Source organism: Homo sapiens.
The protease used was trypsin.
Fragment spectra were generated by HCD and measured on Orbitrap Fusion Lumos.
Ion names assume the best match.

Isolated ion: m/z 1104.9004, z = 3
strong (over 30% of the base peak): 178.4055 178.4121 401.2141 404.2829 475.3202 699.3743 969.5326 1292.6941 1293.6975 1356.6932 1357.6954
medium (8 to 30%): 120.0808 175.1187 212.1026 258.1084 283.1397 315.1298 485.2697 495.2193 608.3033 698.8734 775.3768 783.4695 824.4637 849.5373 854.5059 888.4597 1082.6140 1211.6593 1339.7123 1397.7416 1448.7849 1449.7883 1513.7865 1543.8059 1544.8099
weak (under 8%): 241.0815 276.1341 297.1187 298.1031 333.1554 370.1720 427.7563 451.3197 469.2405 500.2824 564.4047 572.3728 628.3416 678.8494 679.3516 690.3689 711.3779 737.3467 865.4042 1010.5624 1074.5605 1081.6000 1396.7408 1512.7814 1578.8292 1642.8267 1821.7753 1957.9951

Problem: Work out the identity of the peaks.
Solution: y12-64 13C 1293.6975, b2 475.3202, y12 13C 1357.6954, y12-64 1292.6941, y12 1356.6932, y3 401.2141, b1 404.2829, b7 969.5326, internal PPNAD 495.2193, b9 1211.6593, b8 1082.6140, b10 1339.7123, internal PN 212.1026, y14-64 13C 1449.7883, y6 775.3768, y1 175.1187, y7 888.4597, y14 13C 1513.7865, b6 854.5059, internal EQ 258.1084, y14-64 1448.7849, imm. F 120.0808, b12 13C 1544.8099, internal PNA 283.1397, internal EQG 315.1298, b12 1543.8059, b5 783.4695, b11 13C 1397.7416, y7-64 824.4637, internal PPNADL 608.3033, y5 628.3416, y9 1074.5605, y4 500.2824, y12^2+ 13C 679.3516, y14 1512.7814, b11 1396.7408, b3 572.3728, y6-64 711.3779, y9-64 1010.5624, internal EQG-18 297.1187, y12^2+ 678.8494, internal QGF 333.1554, internal FQ 276.1341, internal PNAS 370.1720, y10-64 1081.6000, internal PNASV 469.2405

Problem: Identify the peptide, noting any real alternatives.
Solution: (tmtpro)-VAPPNADLEQGFQEGVPNASVIM(ox)QVPER (99%)

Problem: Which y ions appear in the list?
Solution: y1, y3, y4, y5, y6, y7, y9, y12 and y14.

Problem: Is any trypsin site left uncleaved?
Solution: No site was missed.